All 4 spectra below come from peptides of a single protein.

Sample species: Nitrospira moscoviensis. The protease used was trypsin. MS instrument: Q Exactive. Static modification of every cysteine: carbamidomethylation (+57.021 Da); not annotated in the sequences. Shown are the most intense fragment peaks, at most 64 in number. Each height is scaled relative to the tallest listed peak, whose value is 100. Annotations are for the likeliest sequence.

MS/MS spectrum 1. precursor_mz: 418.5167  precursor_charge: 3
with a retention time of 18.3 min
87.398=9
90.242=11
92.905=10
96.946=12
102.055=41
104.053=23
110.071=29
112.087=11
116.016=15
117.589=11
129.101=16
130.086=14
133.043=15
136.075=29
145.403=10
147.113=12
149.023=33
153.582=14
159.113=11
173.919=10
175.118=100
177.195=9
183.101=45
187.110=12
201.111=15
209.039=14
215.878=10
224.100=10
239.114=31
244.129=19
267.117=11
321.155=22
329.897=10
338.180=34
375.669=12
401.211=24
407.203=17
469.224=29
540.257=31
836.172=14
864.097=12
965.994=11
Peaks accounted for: 102.055 [imm E]; 104.053 [imm M]; 110.071 [imm H]; 112.087 [imm R-NH3]; 133.043 [imm C(cam)]; 136.075 [imm Y]; 175.118 [y1]; 239.114 [b2]; 321.155 [y2-NH3]; 338.180 [b3]; 407.203 [b4-H2O]; 469.224 [y3]; 540.257 [y4]
Matches:
1. HTVSCEAMYR 99%

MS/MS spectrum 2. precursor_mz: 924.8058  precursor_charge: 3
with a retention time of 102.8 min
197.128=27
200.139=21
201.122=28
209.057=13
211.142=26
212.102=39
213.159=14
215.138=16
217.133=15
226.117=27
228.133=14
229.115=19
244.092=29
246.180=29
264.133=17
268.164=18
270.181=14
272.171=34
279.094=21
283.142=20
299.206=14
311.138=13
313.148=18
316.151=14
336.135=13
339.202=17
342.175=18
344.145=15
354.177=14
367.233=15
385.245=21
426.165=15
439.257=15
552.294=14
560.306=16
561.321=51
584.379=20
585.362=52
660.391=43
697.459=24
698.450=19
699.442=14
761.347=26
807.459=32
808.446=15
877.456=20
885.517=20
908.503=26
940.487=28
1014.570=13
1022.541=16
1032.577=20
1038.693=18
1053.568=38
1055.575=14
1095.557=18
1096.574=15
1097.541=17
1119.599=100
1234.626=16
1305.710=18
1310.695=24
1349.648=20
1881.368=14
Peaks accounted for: 200.139 [b2]; 246.180 [y2]; 299.206 [b3]; 313.148 [internal-PNT]; 316.151 [internal-SDI]; 336.135 [internal-GMF]; 344.145 [internal-DLD]; 385.245 [internal-VITA]; 426.165 [internal-FYD]; 560.306 [y10^2+]; 561.321 [y5]; 584.379 [b6]; 660.391 [y6]; 697.459 [b7]; 807.459 [y7]; 885.517 [b9]; 908.503 [y8]; 1014.570 [b10-H2O]; 1022.541 [y9]; 1032.577 [b10]; 1097.541 [b20-H2O^2+]; 1119.599 [y10]; 1234.626 [y11]; 1349.648 [y12]
Matches:
1. AKVITAIGMFYDLDDPNTFVSDIVK 99%

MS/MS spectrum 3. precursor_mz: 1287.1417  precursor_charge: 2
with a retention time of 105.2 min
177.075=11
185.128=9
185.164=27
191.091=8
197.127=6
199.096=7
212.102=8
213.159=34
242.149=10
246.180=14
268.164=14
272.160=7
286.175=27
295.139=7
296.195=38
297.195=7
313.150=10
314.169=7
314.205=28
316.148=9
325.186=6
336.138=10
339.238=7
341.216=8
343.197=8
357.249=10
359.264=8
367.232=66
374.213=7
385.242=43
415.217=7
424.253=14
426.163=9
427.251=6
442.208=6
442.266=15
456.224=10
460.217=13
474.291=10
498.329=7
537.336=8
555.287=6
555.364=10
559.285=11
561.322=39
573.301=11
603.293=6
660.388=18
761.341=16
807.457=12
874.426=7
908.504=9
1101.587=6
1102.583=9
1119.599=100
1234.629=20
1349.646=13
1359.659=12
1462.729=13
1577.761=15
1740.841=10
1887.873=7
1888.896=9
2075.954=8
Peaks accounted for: 185.128 [internal-AI]; 185.164 [a2]; 212.102 [internal-PN]; 213.159 [b2]; 242.149 [internal-AIG]; 246.180 [y2]; 268.164 [internal-ITA-H2O]; 286.175 [internal-ITA]; 295.139 [internal-PNT-H2O]; 296.195 [b3-H2O]; 313.150 [internal-PNT]; 314.205 [b3]; 316.148 [internal-SDI]; 336.138 [internal-GMF]; 343.197 [internal-TAIG]; 357.249 [a4]; 359.264 [y3]; 367.232 [b4-H2O]; 385.242 [b4]; 415.217 [internal-VSDI]; 426.163 [internal-FYD]; 460.217 [internal-PNTF]; 474.291 [y4]; 498.329 [b5]; 537.336 [b6-H2O]; 559.285 [internal-PNTFV]; 561.322 [y5]; 660.388 [y6]; 807.457 [y7]; 908.504 [y8]; 1101.587 [y10-H2O]; 1102.583 [y10-NH3]; 1119.599 [y10]; 1234.629 [y11]; 1349.646 [y12]; 1462.729 [y13]; 1577.761 [y14]; 2075.954 [y18]
Matches:
1. VITAIGMFYDLDDPNTFVSDIVK 99%

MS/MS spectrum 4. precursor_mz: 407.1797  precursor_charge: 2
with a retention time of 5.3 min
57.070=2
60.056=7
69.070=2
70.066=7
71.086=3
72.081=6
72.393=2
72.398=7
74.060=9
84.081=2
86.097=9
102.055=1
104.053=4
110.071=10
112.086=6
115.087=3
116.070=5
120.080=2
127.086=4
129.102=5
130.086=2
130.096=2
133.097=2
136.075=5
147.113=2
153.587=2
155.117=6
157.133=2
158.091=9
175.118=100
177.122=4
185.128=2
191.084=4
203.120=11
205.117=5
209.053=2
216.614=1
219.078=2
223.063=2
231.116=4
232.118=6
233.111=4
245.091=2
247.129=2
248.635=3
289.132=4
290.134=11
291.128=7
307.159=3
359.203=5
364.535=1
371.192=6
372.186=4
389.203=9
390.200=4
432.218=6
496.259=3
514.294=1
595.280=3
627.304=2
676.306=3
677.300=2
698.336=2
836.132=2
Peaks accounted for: 102.055 [imm E]; 104.053 [imm M]; 112.086 [imm R-NH3]; 136.075 [imm Y]; 158.091 [y1-NH3]; 175.118 [y1]; 191.084 [a2]; 216.614 [y4^2+]; 219.078 [b2]; 432.218 [y4]; 595.280 [y5]
Matches:
1. M(ox)AYGAER 85%

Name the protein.
C-methyltransferase (NITMOv2_3502, A0A0K2GGB2).

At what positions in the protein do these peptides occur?
HTVSCEAMYR (67-76), MAYGAER (164-170), AKVITAIGMFYDLDDPNTFVSDIVK (171-195), VITAIGMFYDLDDPNTFVSDIVK (173-195).

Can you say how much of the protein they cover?
Coverage by residue: 42 of 425 (10%).